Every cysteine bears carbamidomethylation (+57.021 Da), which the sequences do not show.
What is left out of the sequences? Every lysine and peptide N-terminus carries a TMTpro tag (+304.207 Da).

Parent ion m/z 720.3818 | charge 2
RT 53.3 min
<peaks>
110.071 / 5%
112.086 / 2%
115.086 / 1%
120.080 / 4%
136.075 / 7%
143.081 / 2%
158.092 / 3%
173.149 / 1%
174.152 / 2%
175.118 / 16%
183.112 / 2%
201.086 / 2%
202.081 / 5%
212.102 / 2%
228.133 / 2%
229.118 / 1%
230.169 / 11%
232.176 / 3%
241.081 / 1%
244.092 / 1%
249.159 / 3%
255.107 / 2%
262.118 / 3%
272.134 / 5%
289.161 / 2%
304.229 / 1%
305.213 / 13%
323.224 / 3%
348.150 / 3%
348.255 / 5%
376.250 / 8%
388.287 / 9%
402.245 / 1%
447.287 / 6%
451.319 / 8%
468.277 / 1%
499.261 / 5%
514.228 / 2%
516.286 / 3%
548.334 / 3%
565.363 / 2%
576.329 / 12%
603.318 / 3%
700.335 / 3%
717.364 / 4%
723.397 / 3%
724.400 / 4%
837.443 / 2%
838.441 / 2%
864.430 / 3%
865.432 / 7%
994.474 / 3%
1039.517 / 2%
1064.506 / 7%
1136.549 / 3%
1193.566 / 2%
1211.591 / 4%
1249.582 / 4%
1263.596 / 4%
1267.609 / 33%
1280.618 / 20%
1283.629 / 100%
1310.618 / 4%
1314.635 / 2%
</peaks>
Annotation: 175.118 y1 +R, 289.161 y2 +N, 402.245 y3 +L, 516.286 y4 +N, 603.318 y5 +S, 717.364 y6 +N, 864.430 y7 +F, 1064.506 y9 +AE, 376.250 b1 +A, 447.287 b2 +A, 576.329 b3 +E, 723.397 b4 +F, 837.443 b5 +N, 158.092 y1-17, 272.134 y2-17, 499.261 y4-17, 700.335 y6-17, 348.255 a1, 548.334 a3, 112.086 imm(R-17), 120.080 imm(F), 305.213 whole tag
Suggested sequence: AAEFNSNLNR (99%)
Mods: only the fixed ones | Formula: C55[13C]7H99N17[15N]2O20 | Monoisotopic mass: 1438.7489 Da | Precursor error: +0.1 ppm | Intensity explained: 29% | Cleavages seen: 9 of 9 | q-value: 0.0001 | Protein: PHD finger protein 10 (Phf10, Q9D8M7) | Location: 206-215 | Species: Mus musculus | Measured neutral mass: 1438.749 Da

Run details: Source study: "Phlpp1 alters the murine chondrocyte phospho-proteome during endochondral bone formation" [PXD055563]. The sample material stems from Mus musculus. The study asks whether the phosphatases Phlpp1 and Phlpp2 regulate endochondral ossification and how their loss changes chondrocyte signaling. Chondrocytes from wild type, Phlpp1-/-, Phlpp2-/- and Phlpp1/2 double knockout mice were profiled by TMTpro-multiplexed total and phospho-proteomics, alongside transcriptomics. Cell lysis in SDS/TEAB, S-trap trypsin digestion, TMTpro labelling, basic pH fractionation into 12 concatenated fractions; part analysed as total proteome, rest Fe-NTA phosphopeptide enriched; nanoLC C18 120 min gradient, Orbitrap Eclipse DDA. Recorded for this sample: material: chondrocytes; extract: total protein (unenriched); fraction: 10. Enzyme: trypsin.